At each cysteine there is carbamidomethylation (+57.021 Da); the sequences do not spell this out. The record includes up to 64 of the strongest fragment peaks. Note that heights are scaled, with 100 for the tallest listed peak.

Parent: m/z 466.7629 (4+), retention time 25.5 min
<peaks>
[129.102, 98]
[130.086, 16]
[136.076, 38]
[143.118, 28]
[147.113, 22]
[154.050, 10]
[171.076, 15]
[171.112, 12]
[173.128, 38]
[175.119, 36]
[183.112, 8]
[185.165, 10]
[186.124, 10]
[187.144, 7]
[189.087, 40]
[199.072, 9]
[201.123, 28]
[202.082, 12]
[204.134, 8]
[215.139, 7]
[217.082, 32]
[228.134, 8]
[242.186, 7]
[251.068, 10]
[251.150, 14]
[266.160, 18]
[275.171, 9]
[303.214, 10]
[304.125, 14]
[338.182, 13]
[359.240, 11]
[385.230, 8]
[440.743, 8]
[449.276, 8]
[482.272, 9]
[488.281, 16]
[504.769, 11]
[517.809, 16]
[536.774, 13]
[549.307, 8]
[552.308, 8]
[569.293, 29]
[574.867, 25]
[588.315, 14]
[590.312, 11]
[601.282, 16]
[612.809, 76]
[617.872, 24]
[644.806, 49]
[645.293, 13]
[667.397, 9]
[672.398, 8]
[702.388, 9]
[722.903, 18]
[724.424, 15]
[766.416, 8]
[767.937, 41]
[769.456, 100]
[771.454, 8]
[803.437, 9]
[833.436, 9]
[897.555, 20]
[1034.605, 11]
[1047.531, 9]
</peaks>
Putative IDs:
- LSESNVSLHKPALEALR: 99%
Elemental formula: C81H138N24O26; Theoretical neutral mass: 1863.0214 Da; Matched intensity: 34%; Cleavages seen: 12 of 16; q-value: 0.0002; Order not shown by the fragments: L1-S2, S7-L8, A12-L13, A15-L16
Annotated peaks:
173.128 → a2
175.119 → y1
183.112 → b2-H2O
201.123 → b2
338.182 → SLH internal
359.240 → y3
385.230 → y7^2
449.276 → y8^2
488.281 → y4
517.809 → y9^2
588.315 → b11-NH3^2
617.872 → y11^2
667.397 → y12^2
672.398 → y6
724.424 → y13^2
767.937 → y14^2
769.456 → y7
897.555 → y8
1034.605 → y9

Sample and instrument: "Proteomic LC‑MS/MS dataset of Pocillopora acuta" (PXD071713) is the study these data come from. Sample from Pocillopora acuta. Conditions of this sample: material: whole larvae (pool of 10); time: planula larva. The protein sample was treated with trypsin for digestion. Fragmentation by HCD; spectra measured on Q Exactive HF.